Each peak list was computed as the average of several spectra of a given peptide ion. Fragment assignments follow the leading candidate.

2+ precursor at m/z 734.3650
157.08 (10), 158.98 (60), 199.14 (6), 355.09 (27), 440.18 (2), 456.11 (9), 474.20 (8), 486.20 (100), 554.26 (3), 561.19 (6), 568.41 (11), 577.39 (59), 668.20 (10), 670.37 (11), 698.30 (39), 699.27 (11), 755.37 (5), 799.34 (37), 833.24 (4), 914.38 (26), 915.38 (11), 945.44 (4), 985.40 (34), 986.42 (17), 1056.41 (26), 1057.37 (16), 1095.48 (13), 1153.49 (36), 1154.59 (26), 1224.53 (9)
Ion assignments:
* 486.20 = y4+
* 698.30 = y6+ +PD
* 799.34 = y7+ +T
* 914.38 = y8+ +D
* 985.40 = y9+ +A
* 1056.41 = y10+ +A
* 1153.49 = y11+ +P
* 577.39 = y11++
* 670.37 = y12++ +W
* 554.26 = b6+
* 157.08 = y1-H2O+
* 568.41 = y11-H2O++
* 158.98 = imm W
* 699.27 = y6+ M+1
* 915.38 = y8+ M+1
* 986.42 = y9+ M+1
* 1057.37 = y10+ M+1
* 1154.59 = y11+ M+1
Suggested sequence: AGWPAADTPDPTLR
Chance of being right: 99%
PTMs: none
Molecular formula: C65H98N18O21
Bond coverage: 8 of 13

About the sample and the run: Source organism: Zea mays. The experiment used HCD for fragmentation. Fragment masses are of low resolution, good to about 0.5 m/z.